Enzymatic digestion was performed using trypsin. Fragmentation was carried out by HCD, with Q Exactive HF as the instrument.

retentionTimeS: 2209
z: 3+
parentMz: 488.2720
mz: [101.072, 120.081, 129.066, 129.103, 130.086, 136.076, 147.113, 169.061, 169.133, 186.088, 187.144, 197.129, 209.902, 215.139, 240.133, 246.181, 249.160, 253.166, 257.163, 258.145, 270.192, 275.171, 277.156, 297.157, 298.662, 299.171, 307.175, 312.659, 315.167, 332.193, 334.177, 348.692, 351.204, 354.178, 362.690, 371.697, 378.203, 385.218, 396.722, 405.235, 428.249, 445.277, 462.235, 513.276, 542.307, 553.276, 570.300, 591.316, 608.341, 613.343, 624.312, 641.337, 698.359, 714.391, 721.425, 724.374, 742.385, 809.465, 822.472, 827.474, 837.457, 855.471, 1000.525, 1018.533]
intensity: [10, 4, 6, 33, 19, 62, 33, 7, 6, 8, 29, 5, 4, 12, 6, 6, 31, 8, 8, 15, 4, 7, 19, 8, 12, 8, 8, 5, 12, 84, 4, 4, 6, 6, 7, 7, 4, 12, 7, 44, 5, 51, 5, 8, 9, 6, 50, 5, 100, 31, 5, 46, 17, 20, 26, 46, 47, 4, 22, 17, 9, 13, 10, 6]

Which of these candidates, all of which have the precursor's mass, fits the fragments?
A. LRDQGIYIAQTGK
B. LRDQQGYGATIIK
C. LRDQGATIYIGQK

C, LRDQGATIYIGQK. b and y ions matched: 5 for A, 8 for B and 16 for C.

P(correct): 99%
Annotated peaks:
- 101.072: imm Q
- 129.066: int(GA)
- 129.103: y1-H2O
- 130.086: y1-NH3
- 136.076: imm Y
- 147.113: y1
- 186.088: int(QG)
- 187.144: int(TI-CO)
- 197.129: int(TI-H2O)
- 215.139: int(TI)
- 249.160: int(IY-CO)
- 253.166: b2-NH3
- 257.163: y2-H2O
- 258.145: y2-NH3
- 270.192: b2
- 275.171: y2
- 277.156: int(IY)
- 299.171: int(IGQ)
- 312.659: b6-NH3²⁺
- 315.167: y3-NH3
- 332.193: y3
- 334.177: int(YIG)
- 362.690: b7-H2O²⁺
- 371.697: b7²⁺
- 378.203: int(TIY)
- 385.218: b3
- 428.249: y4-NH3
- 445.277: y4
- 462.235: int(YIGQ)
- 513.276: b4
- 542.307: a5
- 553.276: b5-NH3
- 570.300: b5
- 591.316: y5-NH3
- 608.341: y5
- 613.343: a6
- 624.312: b6-NH3
- 641.337: b6
- 714.391: a7
- 721.425: y6
- 724.374: b7-H2O
- 742.385: b7
- 822.472: y7
- 827.474: a8
- 837.457: b8-H2O
- 855.471: b8
- 1000.525: b9-H2O
- 1018.533: b9